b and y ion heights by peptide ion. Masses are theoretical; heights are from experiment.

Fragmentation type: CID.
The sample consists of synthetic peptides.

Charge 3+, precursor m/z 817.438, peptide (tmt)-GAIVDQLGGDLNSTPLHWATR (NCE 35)
276.167: 3 <y2>
287.192: 2 <b1>
335.675: 6 <y5²⁺>
347.204: 15 <y3>
358.229: 8 <b2>
440.743: 19 <y7²⁺>
471.313: 31 <b3>
491.267: 8 <y8²⁺>
533.283: 38 <y4>
534.783: 6 <y9²⁺>
570.381: 36 <b4>
591.804: 9 <y10²⁺>
648.346: 34 <y11²⁺>
670.342: 24 <y5>
685.408: 62 <b5>
705.860: 4 <y12²⁺>
734.371: 13 <y13²⁺>
762.881: 24 <y14²⁺>
783.426: 5 <y6>
813.467: 2 <b6>
880.479: 100 <y7>
883.453: 9 <y16²⁺>
926.551: 38 <b7>
940.966: 3 <y17²⁺>
959.515: 40 <b17²⁺>
981.526: 22 <y8>
983.572: 19 <b8>
990.500: 4 <y18²⁺>
1040.594: 10 <b9>
1047.042: 4 <y19²⁺>
1052.555: 24 <b18²⁺>
1068.558: 31 <y9>
1082.561: 3 <y20²⁺>
1088.073: 17 <b19²⁺>
1138.597: 7 <b20²⁺>
1155.621: 47 <b10>
1182.601: 32 <y10>
1268.705: 16 <b11>
1295.686: 7 <y11>
1382.748: 7 <b12>
1410.712: 2 <y12>
1467.734: 3 <y13>
1469.780: 3 <b13>
1524.755: 7 <y14>
1570.827: 7 <b14>
1637.839: 1 <y15>
1780.964: 2 <b16>

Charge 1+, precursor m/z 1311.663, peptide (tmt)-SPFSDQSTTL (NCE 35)
561.323: 6 <b3>
648.355: 8 <b4>
763.382: 100 <b5>
891.441: 33 <b6>
978.473: 28 <b7>
995.468: 41 <y9>
1079.521: 29 <b8>
1180.568: 40 <b9>

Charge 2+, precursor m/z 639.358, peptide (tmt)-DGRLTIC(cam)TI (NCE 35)
233.150: 8 <y2>
336.206: 3 <b4²⁺>
345.197: 53 <b1>
386.729: 18 <b5²⁺>
393.180: 10 <y3>
402.219: 2 <b2>
438.752: 2 <y7²⁺>
443.271: 13 <b6²⁺>
467.263: 2 <y8²⁺>
506.264: 13 <y4>
523.287: 60 <b7²⁺>
558.320: 9 <b3>
573.811: 100 <b8²⁺>
607.312: 43 <y5>
671.404: 5 <b4>
720.396: 2 <y6>
772.451: 6 <b5>
876.497: 1 <y7>
885.536: 12 <b6>
933.519: 59 <y8>
1045.566: 3 <b7>
1146.614: 1 <b8>

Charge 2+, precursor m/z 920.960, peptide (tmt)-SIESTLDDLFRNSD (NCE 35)
317.202: 8 <b1>
430.286: 10 <b2>
491.221: 6 <y4>
559.329: 24 <b3>
638.289: 8 <y5>
641.799: 2 <y11²⁺>
646.361: 11 <b4>
706.320: 3 <y12²⁺>
747.409: 16 <b5>
751.373: 100 <y6>
753.904: 26 <b11²⁺>
762.862: 12 <y13²⁺>
810.925: 16 <b12²⁺>
854.441: 72 <b13²⁺>
860.493: 19 <b6>
866.400: 79 <y7>
975.520: 73 <b7>
981.427: 12 <y8>
1090.547: 91 <b8>
1094.511: 6 <y9>
1195.559: 7 <y10>
1203.631: 17 <b9>
1282.591: 28 <y11>
1350.699: 12 <b10>
1411.634: 10 <y12>
1524.718: 4 <y13>

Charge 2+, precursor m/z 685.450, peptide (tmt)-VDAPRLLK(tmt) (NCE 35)
329.239: 5 <b1>
376.276: 8 <y1>
379.776: 1 <y4²⁺>
384.732: 2 <b5²⁺>
428.303: 6 <y5²⁺>
444.266: 39 <b2>
463.821: 100 <y6²⁺>
489.360: 5 <y2>
497.816: 3 <b7²⁺>
515.303: 6 <b3>
521.335: 4 <y7²⁺>
602.444: 8 <y3>
768.457: 5 <b5>
855.598: 8 <y5>
881.541: 1 <b6>
926.635: 37 <y6>
994.625: 4 <b7>
1041.662: 8 <y7>

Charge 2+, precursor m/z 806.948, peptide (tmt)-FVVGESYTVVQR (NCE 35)
303.178: 3 <y2>
377.239: 56 <b1>
402.246: 5 <y3>
476.307: 63 <b2>
501.314: 6 <y4>
519.764: 2 <y9²⁺>
575.375: 43 <b3>
602.362: 8 <y5>
618.833: 3 <y11²⁺>
632.397: 16 <b4>
761.440: 48 <b5>
765.425: 17 <y6>
848.472: 14 <b6>
852.457: 49 <y7>
981.500: 13 <y8>
1011.535: 11 <b7>
1038.521: 100 <y9>
1112.583: 17 <b8>
1137.590: 87 <y10>
1211.651: 11 <b9>
1236.658: 59 <y11>
1310.719: 17 <b10>
1438.778: 16 <b11>

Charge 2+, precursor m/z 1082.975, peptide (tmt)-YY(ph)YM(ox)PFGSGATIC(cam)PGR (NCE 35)
329.193: 14 <y3>
393.234: 9 <b1>
459.727: 1 <y9²⁺>
489.224: 46 <y4>
561.772: 2 <y11²⁺>
602.308: 16 <y5>
636.263: 14 <b2>
703.356: 29 <y6>
765.347: 5 <y14²⁺>
774.393: 11 <y7>
799.327: 24 <b3>
831.414: 33 <y8>
886.862: 2 <y15²⁺>
918.446: 17 <y9>
946.362: 60 <b4>
975.468: 38 <y10>
1043.415: 88 <b5>
1122.536: 4 <y11>
1190.483: 24 <b6>
1219.589: 100 <y12>
1247.505: 8 <b7>
1334.537: 3 <b8>
1366.624: 10 <y13>
1391.558: 2 <b9>
1462.595: 14 <b10>
1529.688: 9 <y14>
1676.727: 5 <b12>
1772.717: 15 <y15>
1836.758: 15 <b13>
1990.832: 4 <b15>

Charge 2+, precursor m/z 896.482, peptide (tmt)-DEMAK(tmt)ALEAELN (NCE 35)
345.197: 4 <b1>
446.225: 1 <y4>
474.240: 4 <b2>
552.810: 9 <b6²⁺>
605.280: 3 <b3>
609.352: 12 <b7²⁺>
659.866: 3 <y10²⁺>
673.873: 45 <b8²⁺>
676.317: 3 <b4>
709.392: 21 <b9²⁺>
759.388: 8 <y7>
773.913: 100 <b10²⁺>
830.455: 71 <b11²⁺>
1033.575: 3 <b5>
1104.612: 3 <b6>
1116.646: 2 <y8>
1187.683: 1 <y9>
1217.696: 3 <b7>
1318.724: 2 <y10>
1346.739: 2 <b8>
1447.766: 2 <y11>
1546.819: 1 <b10>

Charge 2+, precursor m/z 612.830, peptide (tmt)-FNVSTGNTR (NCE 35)
175.119: 5 <y1>
274.643: 1 <y5²⁺>
276.167: 3 <y2>
377.239: 24 <b1>
390.210: 2 <y3>
447.231: 9 <y4>
491.282: 42 <b2>
548.279: 15 <y5>
590.350: 100 <b3>
635.311: 38 <y6>
677.382: 36 <b4>
734.379: 29 <y7>
778.430: 23 <b5>
835.451: 21 <b6>
848.422: 60 <y8>
949.494: 32 <b7>
1050.542: 19 <b8>

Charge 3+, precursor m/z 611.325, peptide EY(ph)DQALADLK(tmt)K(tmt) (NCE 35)
367.270: 19 <y2²⁺>
373.080: 2 <b2>
376.276: 29 <y1>
423.812: 37 <y3²⁺>
481.326: 54 <y4²⁺>
488.106: 4 <b3>
516.845: 100 <y5²⁺>
573.387: 49 <y6²⁺>
672.934: 11 <y8²⁺>
687.202: 9 <b5>
728.850: 6 <b10²⁺>
730.448: 12 <y9²⁺>
733.534: 4 <y2>
800.286: 5 <b6>
846.618: 3 <y3>
851.963: 1 <y10²⁺>
871.323: 3 <b7>
986.350: 2 <b8>

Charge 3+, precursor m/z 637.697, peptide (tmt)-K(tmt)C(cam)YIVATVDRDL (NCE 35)
294.218: 5 <b1²⁺>
374.233: 14 <b2²⁺>
403.230: 24 <y3>
455.765: 59 <b3²⁺>
501.285: 5 <y9²⁺>
512.307: 73 <b4²⁺>
518.257: 3 <y4>
561.841: 100 <b5²⁺>
587.428: 11 <b1>
597.359: 51 <b6²⁺>
617.325: 11 <y5>
647.883: 22 <b7²⁺>
697.418: 3 <b8²⁺>
718.373: 14 <y6>
754.931: 81 <b9²⁺>
789.410: 30 <y7>
832.982: 3 <b10²⁺>
888.479: 30 <y8>
890.495: 11 <b11²⁺>
1001.563: 8 <y9>
1023.606: 3 <b4>

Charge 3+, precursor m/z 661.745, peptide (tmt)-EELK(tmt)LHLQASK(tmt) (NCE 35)
331.705: 9 <y4²⁺>
359.213: 11 <b1>
376.276: 17 <y1>
456.777: 8 <y6²⁺>
463.308: 32 <y2>
479.802: 35 <b4²⁺>
488.255: 21 <b2>
513.319: 3 <y7²⁺>
534.345: 39 <y3>
536.344: 29 <b5²⁺>
601.339: 12 <b3>
604.874: 100 <b6²⁺>
662.403: 2 <y4>
691.948: 8 <y8²⁺>
725.445: 64 <b8²⁺>
748.490: 24 <y9²⁺>
760.964: 26 <b9²⁺>
775.488: 50 <y5>
804.480: 8 <b10²⁺>
813.011: 26 <y10²⁺>
912.546: 39 <y6>
958.597: 8 <b4>
1025.630: 8 <y7>
1071.681: 9 <b5>
1208.740: 3 <b6>